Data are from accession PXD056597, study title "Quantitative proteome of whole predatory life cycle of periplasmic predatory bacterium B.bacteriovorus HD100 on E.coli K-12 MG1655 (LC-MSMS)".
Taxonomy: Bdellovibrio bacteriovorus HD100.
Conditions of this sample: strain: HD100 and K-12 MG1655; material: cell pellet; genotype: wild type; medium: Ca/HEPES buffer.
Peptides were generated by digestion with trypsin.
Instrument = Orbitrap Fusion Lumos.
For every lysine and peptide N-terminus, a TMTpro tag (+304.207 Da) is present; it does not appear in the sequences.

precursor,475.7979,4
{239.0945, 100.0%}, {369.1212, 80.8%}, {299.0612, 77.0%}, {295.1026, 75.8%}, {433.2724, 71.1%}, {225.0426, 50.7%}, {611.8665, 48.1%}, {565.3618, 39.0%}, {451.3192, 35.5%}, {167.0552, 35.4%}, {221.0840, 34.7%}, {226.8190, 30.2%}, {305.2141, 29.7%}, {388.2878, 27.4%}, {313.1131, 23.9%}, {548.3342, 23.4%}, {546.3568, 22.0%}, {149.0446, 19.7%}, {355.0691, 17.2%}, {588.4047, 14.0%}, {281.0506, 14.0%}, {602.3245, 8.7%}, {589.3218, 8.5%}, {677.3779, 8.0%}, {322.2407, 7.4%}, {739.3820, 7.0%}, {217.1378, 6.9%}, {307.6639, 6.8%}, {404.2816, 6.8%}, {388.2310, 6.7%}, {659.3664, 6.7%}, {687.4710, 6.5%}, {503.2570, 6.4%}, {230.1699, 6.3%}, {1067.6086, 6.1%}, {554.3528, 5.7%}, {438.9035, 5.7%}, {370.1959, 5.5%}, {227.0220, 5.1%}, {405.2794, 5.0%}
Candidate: QIEKDLNK
Match confidence: 99%
Runners-up: none close
PTMs: only the fixed ones | Molecular formula: C66[13C]21H149N15[15N]6O24 | Theoretical neutral mass: 1899.1611 Da | Error: +0.7 ppm | Intensity explained: 30% | Bond coverage: 6 of 7 | From protein: DNA-directed RNA polymerase subunit omega (rpoZ, Q6MMQ7) | Location: 72-79 | Species: Bdellovibrio bacteriovorus | Order taken from the database: E3-K4
Peak assignments: 451.3192: y1, 565.3618: y2, 433.2724: b1, 546.3568: b2, 554.3528: b4++, 611.8665: b5++, 548.3342: y2-NH3, 388.2310: y4-H2O++, 405.2794: a1, 659.3664: int. EKD-H2O, 677.3779: int. EKD, 305.2141: whole tag